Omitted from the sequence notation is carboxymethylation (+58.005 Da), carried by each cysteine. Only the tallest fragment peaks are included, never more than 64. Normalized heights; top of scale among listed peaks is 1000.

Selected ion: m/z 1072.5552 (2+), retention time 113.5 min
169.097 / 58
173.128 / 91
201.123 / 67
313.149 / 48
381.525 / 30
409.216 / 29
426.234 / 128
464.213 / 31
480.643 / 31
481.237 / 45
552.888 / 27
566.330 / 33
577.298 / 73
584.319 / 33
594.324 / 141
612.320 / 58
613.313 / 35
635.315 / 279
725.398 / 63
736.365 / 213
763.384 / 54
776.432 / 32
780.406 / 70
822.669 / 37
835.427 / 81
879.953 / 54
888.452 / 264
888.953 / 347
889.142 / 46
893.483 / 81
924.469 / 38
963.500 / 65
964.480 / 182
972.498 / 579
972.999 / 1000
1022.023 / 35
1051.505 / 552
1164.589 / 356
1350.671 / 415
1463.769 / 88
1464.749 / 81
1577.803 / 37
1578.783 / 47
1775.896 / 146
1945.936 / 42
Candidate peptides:
1. TVPAPTNLWISEVTPESFR (very high, 99%)
Modified residues: none | Calculated mass: 2143.0950 Da | Share of listed intensity explained: 84% | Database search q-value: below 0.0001 | Neutral mass: 2143.096 Da | Order not fixed by the main ion series: P3-A4, P5-T6, N7-L8, P15-E16, S17-R19
Peaks accounted for:
169.097 / 58 int(PA)
173.128 / 91 a2
201.123 / 67 b2
313.149 / 48 int(PTN)
381.525 / 30 ?
409.216 / 29 y3
426.234 / 128 int(PTNL)
464.213 / 31 ?
480.643 / 31 ?
481.237 / 45 int(PAPTN)
552.888 / 27 ?
566.330 / 33 ?
577.298 / 73 ?
584.319 / 33 ?
594.324 / 141 int(PAPTNL)
612.320 / 58 ?
613.313 / 35 ?
635.315 / 279 y5
725.398 / 63 int(PTNLWI)
736.365 / 213 y6
763.384 / 54 ?
776.432 / 32 b8-H2O
780.406 / 70 ?
822.669 / 37 ?
835.427 / 81 y7
879.953 / 54 ?
888.452 / 264 y15 2+
888.953 / 347 y15 2+ 13C
889.142 / 46 ?
893.483 / 81 ?
924.469 / 38 ?
963.500 / 65 b9-NH3
964.480 / 182 y8
972.498 / 579 y17 2+
972.999 / 1000 y17 2+ 13C
1022.023 / 35 y18 2+
1051.505 / 552 y9
1164.589 / 356 y10
1350.671 / 415 y11
1463.769 / 88 ?
1464.749 / 81 ?
1577.803 / 37 y13
1578.783 / 47 ?
1775.896 / 146 y15
1945.936 / 42 ?

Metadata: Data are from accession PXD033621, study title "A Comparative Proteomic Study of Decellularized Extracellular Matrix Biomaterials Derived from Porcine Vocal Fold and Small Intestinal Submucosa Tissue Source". Sample organism: Sus scrofa. Sample details: material: vocal fold; treatment: native (not decellularized). For digestion, trypsin was used. Mass spectrometer used: Orbitrap Fusion.